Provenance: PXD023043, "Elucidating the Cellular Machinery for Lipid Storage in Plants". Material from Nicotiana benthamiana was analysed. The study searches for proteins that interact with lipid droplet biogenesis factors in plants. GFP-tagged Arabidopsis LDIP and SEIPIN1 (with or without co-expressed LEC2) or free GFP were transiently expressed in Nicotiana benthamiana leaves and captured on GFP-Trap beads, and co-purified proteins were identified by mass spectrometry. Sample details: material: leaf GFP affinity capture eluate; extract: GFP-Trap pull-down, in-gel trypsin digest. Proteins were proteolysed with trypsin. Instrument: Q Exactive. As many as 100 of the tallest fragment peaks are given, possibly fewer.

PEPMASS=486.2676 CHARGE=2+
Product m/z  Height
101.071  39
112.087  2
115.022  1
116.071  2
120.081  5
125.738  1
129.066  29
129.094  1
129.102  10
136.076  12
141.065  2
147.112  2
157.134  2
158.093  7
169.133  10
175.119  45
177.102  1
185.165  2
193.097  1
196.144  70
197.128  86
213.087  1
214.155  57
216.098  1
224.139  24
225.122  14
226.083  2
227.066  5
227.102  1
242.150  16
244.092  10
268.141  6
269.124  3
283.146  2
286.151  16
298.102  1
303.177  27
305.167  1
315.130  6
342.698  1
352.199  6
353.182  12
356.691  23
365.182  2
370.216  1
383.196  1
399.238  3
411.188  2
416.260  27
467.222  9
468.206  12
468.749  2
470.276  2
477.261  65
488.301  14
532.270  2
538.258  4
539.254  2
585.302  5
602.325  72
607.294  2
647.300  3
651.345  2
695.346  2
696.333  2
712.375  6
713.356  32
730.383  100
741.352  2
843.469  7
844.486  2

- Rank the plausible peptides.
  QIQDALQR, near certain

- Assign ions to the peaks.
  a1: 101.07
R-NH3 immonium: 112.09
y1-NH3: 158.09
y1: 175.12
a2: 214.16
int QD-CO: 216.10
b2-H2O: 224.14
b2-NH3: 225.12
b2: 242.15
int QD: 244.09
y2-NH3: 286.15
y2: 303.18
int QDA: 315.13
b3-H2O: 352.20
b3-NH3: 353.18
y6-H2O 2+: 356.69
y3-NH3: 399.24
y3: 416.26
b4-H2O: 467.22
b4-NH3: 468.21
y4-NH3: 470.28
p-H2O 2+: 477.26
b5-H2O: 538.26
y5-NH3: 585.30
y5: 602.33
b6-H2O: 651.35
y6-H2O: 712.38
y6-NH3: 713.36
y6: 730.38
y7: 843.47

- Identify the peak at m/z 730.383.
  Ion y6 is the peak at m/z 730.383: the last 6 residues (QDALQR), charge 1+.

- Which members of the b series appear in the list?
  b2.

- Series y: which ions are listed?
  y1, y2, y3, y5, y6 and y7.